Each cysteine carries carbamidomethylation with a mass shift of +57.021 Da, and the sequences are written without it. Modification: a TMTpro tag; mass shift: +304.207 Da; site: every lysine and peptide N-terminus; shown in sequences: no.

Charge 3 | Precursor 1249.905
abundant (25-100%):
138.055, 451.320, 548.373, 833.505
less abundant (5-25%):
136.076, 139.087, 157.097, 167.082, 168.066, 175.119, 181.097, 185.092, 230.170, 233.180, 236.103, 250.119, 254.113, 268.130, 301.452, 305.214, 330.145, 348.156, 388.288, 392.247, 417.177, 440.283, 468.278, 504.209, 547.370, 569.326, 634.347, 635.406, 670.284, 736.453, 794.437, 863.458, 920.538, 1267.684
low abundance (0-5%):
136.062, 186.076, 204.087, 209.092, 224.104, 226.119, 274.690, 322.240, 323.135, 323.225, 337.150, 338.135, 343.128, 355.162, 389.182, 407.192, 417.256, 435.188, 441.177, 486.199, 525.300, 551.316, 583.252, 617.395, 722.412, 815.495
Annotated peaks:
imm(Y)	136.076
int. PS-CO	157.097
int. PS-H2O	167.082
int. PS	185.092
int. PQ	226.119
y2++	274.690
cleaved tag	305.214
int. PSY-H2O	330.145
int. SYS	338.135
int. PSY	348.156
y5++	417.256
int. SPSY	435.188
a1	440.283
y1	451.320
b1	468.278
y2	548.373
b2-H2O	551.316
b2	569.326
y3-H2O	617.395
y9++	634.347
y3	635.406
y4	736.453
b4	794.437
y5-H2O	815.495
y5	833.505
b5-H3PO4	863.458
y6	920.538
y9	1267.684
Proposed sequence: YTPQS[Phospho]PTYTPSSPSYS[Phospho]PSSPSYSPTSPK as its M+1 isotope (prob. 20%); else YTPQS[Phospho]PTYTPSS[Phospho]PSYSPSSPSYSPTSPK as its M+1 isotope (prob. 15%); else YTPQS[Phospho]PTYTPSSPSYSPSS[Phospho]PSYSPTSPK as its M+1 isotope (prob. 15%); else YTPQS[Phospho]PTYT[Phospho]PSSPSYSPSSPSYSPTSPK as its M+1 isotope (prob. 15%); else something else (prob. 35%)
The site of the modification is ambiguous.
Precursor neutral mass: 3746.693 Da (M+1 peak)

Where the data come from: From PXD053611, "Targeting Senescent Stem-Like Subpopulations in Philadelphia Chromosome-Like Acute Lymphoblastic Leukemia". Sample from Mus musculus. The sample: run type: fraction series; material: leukemia cells from xenograft; health: CRLF2-rearranged Ph-like B-cell acute lymphoblastic leukemia; treatment: ruxolitinib in vivo; extract: TiO2 phosphopeptide enrichment; mixed channels: ruxolitinib 0, 3, 7, 28, 56 days in two xenograft models; fraction: 14. For digestion, trypsin was used. Fragmentation by HCD; spectra measured on Q Exactive HF.